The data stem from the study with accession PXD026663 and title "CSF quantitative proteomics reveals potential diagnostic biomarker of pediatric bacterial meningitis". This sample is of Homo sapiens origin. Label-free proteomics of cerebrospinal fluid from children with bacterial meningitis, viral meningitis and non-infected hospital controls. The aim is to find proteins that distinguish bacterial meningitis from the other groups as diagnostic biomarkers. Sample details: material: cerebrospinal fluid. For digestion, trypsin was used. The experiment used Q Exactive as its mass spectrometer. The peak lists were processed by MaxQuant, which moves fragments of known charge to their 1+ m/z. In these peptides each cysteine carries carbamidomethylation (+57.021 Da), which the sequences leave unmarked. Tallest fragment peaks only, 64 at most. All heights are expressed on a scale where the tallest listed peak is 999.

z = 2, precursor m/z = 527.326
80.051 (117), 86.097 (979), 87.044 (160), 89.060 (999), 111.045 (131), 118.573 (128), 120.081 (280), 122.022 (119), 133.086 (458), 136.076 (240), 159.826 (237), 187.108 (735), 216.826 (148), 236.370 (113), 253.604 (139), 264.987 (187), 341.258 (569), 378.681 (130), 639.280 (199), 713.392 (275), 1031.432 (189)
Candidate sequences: unknown
Precursor neutral mass: 1052.637 Da